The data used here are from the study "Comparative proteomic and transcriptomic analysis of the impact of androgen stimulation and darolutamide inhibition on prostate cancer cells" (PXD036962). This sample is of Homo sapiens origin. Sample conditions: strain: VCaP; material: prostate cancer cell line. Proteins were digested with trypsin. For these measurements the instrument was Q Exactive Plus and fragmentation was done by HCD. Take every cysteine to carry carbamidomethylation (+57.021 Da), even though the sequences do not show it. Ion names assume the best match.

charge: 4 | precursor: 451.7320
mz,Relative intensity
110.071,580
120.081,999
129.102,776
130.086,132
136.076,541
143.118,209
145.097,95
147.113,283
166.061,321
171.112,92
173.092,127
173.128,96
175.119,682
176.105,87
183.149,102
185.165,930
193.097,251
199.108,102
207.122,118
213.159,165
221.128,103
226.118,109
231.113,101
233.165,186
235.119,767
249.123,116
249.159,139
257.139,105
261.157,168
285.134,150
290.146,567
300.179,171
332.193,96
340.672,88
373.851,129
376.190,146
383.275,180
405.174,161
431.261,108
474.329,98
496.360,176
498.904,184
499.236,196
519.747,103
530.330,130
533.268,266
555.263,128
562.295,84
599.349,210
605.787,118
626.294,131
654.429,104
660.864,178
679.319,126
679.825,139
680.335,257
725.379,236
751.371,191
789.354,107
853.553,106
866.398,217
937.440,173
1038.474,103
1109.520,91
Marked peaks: 175.12 (y1 +R), 290.15 (y2 +D), 405.17 (y3 +D), 533.27 (y4 +K), 680.34 (y5 +F), 340.67 (y5²⁺), 751.37 (y6 +A), 376.19 (y6²⁺), 866.40 (y7 +D), 937.44 (y8 +A), 1038.47 (y9 +T), 519.75 (y9²⁺), 1109.52 (y10 +A), 555.26 (y10²⁺), 605.79 (y11²⁺ +T), 679.32 (y12²⁺ +F), 498.90 (y13³⁺ +H), 213.16 (b2 +VI), 185.17 (a2), 145.10 (internal TA-CO), 173.09 (internal TA), 207.12 (internal PH-CO), 221.13 (internal FT-CO), 231.11 (internal FT-H2O), 235.12 (internal PH), 249.12 (internal FT), 257.14 (internal HF-CO), 285.13 (internal HF), 110.07 (imm(H)), 120.08 (imm(F)), 499.24 (y13³⁺ isotope), 679.83 (y12²⁺ isotope)
Call: VIPHFTATADAFKDDR (confidence 99%)
Molecular formula: C81H122N22O25; Mass error: +2.1 ppm; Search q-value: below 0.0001; Species: Homo sapiens; Observed mass: 1802.899 Da; Order taken from the database: V1-I2